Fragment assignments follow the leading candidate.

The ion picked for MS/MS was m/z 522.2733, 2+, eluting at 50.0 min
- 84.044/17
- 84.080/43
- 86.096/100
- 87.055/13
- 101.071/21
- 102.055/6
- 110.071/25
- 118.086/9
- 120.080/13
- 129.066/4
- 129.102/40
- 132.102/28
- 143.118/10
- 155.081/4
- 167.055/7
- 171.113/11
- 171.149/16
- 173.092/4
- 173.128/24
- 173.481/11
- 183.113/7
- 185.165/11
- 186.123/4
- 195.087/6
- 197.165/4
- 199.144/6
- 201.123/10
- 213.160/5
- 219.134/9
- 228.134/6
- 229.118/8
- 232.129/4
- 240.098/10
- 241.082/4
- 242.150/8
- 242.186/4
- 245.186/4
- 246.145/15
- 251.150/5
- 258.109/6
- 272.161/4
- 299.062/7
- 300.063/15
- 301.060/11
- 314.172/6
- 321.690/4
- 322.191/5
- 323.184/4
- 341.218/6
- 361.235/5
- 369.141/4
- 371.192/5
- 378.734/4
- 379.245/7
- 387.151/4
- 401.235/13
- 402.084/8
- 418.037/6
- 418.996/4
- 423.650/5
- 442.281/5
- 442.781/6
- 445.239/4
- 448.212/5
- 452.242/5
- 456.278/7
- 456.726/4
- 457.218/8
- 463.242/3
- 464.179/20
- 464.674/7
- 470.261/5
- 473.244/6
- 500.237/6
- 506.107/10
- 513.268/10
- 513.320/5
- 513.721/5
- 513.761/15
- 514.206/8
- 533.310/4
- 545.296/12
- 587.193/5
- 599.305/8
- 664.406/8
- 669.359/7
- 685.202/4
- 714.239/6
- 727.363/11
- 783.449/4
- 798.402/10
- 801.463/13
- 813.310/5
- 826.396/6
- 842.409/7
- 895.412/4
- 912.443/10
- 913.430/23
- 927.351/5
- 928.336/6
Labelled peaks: 84.04 (imm E-18), 86.10 (imm L/I), 87.06 (imm N), 101.07 (imm Q), 102.06 (imm E), 132.10 (y1), 185.17 (a2), 213.16 (b2), 228.13 (y2-18), 229.12 (y2-17), 246.15 (y2), 341.22 (b3), 369.14 (QEE-18 internal), 371.19 (LQE internal), 387.15 (QEE internal), 445.24 (y4), 470.26 (b4), 500.24 (LQEE internal), 513.27 (precursor-18^2), 513.76 (precursor-17^2), 599.31 (b5), 727.36 (b6), 798.40 (b7), 895.41 (b8-17), 912.44 (b8)
Best hit: VLQEEQANL
Match confidence: 99%
Modifications: none
Precursor mass error: +2.4 ppm
Matched intensity: 34%
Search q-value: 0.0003
From protein: pre-rRNA 2'-O-ribose RNA methyltransferase FTSJ3 (FTSJ3, Q8IY81)
Position in protein: 520-528
Protein's organism: Homo sapiens
Observed mass: 1042.532 Da
Residues the ladder does not order: V1-L2

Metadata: The sample was obtained from Homo sapiens. Sample conditions: run type: fraction series; strain: SK-N-MC expressing HLA-A*02:01; material: cells; health: Ewing sarcoma; treatment: interferon gamma; dose: 100 IU/mL; time: 24 h; extract: HLA class I peptides (bb7.2 immunoprecipitation); fraction: 2. Enzyme: none (no digestion step). The spectra come from Orbitrap Fusion, and fragmentation was by HCD.